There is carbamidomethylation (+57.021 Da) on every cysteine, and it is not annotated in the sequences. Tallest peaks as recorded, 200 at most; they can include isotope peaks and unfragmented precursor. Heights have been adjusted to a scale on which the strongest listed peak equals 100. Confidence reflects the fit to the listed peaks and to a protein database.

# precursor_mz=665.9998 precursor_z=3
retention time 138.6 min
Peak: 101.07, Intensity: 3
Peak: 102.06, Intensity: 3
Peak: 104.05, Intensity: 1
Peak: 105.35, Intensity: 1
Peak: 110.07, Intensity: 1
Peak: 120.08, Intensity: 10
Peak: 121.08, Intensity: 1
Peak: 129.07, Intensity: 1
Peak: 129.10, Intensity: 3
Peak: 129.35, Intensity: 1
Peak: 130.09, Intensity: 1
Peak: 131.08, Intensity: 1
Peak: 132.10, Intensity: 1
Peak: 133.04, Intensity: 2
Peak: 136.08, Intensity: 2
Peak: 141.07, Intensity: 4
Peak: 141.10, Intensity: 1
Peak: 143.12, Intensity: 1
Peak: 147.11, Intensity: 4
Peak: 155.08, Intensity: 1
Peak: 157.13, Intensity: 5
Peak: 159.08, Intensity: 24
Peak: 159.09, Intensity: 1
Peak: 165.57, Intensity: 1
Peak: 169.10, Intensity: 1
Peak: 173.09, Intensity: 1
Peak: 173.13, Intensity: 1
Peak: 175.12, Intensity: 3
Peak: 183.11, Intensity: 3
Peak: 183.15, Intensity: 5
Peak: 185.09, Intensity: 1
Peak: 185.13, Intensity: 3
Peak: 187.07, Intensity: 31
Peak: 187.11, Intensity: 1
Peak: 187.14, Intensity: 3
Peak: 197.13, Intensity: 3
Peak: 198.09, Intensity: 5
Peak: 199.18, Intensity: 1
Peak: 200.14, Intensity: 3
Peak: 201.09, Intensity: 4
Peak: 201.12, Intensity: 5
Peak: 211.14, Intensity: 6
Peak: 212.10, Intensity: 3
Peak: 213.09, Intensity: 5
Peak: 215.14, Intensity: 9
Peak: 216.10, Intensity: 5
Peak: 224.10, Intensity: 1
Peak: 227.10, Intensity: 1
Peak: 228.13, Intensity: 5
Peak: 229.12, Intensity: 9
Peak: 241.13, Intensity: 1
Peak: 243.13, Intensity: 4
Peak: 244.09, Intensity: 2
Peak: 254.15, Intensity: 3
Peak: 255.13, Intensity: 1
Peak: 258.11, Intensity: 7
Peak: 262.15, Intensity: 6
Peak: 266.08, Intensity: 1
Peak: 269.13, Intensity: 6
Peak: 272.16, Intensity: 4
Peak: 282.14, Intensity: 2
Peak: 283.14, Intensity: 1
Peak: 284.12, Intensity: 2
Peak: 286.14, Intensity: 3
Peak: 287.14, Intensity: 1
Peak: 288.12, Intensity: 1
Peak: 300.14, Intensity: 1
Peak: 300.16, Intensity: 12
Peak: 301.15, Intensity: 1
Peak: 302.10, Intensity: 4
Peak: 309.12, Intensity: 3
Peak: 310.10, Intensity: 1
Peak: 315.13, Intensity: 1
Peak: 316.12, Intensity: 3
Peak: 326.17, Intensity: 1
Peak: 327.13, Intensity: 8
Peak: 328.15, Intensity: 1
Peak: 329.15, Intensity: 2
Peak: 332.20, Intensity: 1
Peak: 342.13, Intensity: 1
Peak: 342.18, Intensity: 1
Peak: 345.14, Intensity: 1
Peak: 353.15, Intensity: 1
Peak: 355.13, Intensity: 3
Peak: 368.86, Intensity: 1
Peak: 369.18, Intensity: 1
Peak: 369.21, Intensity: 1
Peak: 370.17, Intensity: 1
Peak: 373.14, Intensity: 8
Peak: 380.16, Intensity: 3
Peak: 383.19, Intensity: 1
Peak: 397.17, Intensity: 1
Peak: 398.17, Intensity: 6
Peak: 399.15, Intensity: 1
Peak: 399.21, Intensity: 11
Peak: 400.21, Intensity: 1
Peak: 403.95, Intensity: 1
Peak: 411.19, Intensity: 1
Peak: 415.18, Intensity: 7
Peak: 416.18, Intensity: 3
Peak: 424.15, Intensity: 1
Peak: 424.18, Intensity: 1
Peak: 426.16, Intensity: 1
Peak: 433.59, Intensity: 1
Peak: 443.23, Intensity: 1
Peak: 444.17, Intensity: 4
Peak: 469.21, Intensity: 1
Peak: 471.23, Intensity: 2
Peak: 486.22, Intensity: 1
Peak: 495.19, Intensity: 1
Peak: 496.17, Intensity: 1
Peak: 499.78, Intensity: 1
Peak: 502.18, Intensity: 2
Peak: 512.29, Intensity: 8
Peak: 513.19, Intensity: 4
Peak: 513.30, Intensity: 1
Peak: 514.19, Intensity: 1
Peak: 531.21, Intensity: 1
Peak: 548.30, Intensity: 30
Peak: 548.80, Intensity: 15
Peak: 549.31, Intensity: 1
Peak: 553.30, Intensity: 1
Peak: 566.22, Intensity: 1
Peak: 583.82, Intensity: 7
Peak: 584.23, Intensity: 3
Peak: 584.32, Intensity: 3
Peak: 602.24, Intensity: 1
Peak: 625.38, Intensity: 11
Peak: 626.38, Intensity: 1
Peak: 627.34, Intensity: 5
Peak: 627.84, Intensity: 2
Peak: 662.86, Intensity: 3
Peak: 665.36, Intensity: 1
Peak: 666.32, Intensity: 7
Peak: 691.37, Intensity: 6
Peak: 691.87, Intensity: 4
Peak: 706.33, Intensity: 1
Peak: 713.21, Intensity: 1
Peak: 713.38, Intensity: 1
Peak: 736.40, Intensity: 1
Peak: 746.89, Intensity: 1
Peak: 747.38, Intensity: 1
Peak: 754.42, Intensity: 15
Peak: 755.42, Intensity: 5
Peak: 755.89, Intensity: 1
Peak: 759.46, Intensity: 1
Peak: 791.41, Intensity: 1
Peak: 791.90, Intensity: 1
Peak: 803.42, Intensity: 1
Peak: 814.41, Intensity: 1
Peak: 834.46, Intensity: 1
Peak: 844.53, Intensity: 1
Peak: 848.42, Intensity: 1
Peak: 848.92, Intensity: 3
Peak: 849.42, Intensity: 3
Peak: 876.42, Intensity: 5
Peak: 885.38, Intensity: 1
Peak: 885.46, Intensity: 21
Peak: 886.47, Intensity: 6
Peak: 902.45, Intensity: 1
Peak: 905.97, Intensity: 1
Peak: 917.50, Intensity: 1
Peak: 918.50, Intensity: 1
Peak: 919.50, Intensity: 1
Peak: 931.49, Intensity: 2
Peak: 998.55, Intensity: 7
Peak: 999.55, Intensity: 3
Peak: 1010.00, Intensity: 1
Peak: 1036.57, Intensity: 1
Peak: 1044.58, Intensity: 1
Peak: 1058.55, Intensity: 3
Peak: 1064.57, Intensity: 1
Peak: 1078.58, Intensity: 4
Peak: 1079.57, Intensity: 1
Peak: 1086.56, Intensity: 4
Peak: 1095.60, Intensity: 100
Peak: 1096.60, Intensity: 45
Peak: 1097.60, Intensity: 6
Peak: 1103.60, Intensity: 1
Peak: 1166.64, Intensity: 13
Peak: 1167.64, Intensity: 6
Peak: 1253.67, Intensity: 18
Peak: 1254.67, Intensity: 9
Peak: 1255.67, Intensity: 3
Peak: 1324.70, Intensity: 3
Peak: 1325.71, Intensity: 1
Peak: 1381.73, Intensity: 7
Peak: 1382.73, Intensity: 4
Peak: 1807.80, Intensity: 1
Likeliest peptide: DAIDAEGASAPLMELLHSR
Reliability: 0.99
Calculated monoisotopic mass: 1994.9731 Da
Precursor error: +2.2 ppm
Matched intensity: 76%
From protein: Junction plakoglobin (JUP, P14923)
Taxon: Homo sapiens
Measured neutral mass: 1994.978 Da
Assignments:
175.12 → y1
262.15 → y2
399.21 → y3
512.29 → y4
625.38 → y5
754.42 → y6
885.46 → y7
443.23 → y7^2
998.55 → y8
499.78 → y8^2
1095.60 → y9
548.30 → y9^2
1166.64 → y10
583.82 → y10^2
1253.67 → y11
627.34 → y11^2
1324.70 → y12
662.86 → y12^2
1381.73 → y13
691.37 → y13^2
755.89 → y14^2
791.41 → y15^2
848.92 → y16^2
187.07 → b2
300.16 → b3
415.18 → b4
486.22 → b5
736.40 → y6-H2O
1078.58 → y9-NH3
746.89 → y14-H2O^2
282.14 → b3-H2O
397.17 → b4-H2O
159.08 → a2
272.16 → a3
101.07 → internal GA-CO
129.07 → internal GA
141.10 → internal AP-CO
157.13 → internal AI-CO
169.10 → internal AP
173.09 → internal AE-CO
183.15 → internal PL-CO
185.13 → internal AI
198.09 → internal GAS-H2O
201.09 → internal AE
201.12 → internal ID-CO
211.14 → internal PL
215.14 → internal EL-CO
216.10 → internal GAS
229.12 → internal ID
243.13 → internal EL
258.11 → internal AEG
287.14 → internal GASA
316.12 → internal DAE
329.15 → internal AEGA
342.18 → internal PLM
345.14 → internal EGAS
369.21 → internal SAPL
373.14 → internal DAEG
471.23 → internal PLME
102.06 → imm(E)
104.05 → imm(M)
110.07 → imm(H)
400.21 → y3 isotope
513.30 → y4 isotope
548.80 → y9^2 isotope
584.32 → y10^2 isotope
626.38 → y5 isotope
627.84 → y11^2 isotope
691.87 → y13^2 isotope
747.38 → y14-H2O^2 isotope
755.42 → y6 isotope
791.90 → y15^2 isotope
849.42 → y16^2 isotope
886.47 → y7 isotope
999.55 → y8 isotope
1079.57 → y9-NH3 isotope
1096.60 → y9 isotope
1097.60 → y9 2nd isotope
1167.64 → y10 isotope
1254.67 → y11 isotope
1255.67 → y11 2nd isotope
1325.71 → y12 isotope
1382.73 → y13 isotope

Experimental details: The sample under study is from Homo sapiens. Sample details: material: stimulated saliva; extract: LysC and trypsin digest; method: nano-LC C18 reversed phase, Q Exactive HF, top12 DDA HCD. Precursor fragmentation: HCD.